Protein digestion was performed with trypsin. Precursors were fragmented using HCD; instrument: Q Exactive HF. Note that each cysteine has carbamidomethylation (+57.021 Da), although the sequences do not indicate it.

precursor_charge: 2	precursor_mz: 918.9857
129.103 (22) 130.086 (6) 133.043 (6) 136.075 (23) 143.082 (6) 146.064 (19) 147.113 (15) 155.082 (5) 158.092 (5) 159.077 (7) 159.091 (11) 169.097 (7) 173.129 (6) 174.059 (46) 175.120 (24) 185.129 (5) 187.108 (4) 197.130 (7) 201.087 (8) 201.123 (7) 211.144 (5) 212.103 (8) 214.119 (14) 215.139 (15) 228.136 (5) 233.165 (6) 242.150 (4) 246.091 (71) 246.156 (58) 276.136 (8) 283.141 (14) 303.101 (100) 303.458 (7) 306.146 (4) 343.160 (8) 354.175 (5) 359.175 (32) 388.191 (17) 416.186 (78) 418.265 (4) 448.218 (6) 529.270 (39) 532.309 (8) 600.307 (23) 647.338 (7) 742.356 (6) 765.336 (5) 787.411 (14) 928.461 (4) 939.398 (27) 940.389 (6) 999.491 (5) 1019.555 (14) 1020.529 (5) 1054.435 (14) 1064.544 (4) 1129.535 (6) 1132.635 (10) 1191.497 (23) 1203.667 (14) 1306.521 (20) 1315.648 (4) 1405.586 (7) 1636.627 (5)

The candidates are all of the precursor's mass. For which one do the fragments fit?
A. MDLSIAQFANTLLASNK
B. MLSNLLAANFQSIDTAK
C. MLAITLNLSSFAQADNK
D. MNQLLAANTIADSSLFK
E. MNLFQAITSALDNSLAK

E. Matching b and y ions: 2 for A, 1 for B, 1 for C, 3 for D and 9 for E.

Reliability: very strong
Fragment ions:
b(2)	246.091
b(3)	359.175
y(1)-H2O	129.103
y(1)	147.113
y(12)	1203.667
y(10)	1019.555
y(11)	1132.635
y(5)	532.309
y(2)-NH3	201.123
y(6)	647.338
y(1)-NH3	130.086
y(4)	418.265
Probably mixed in: AYHEQLSVAEITNACFEPANQMVK, 3+, precursor 917.44. Ions: b(6) 742.356, y(7) 787.411, b(8) 928.461, b(9) 999.491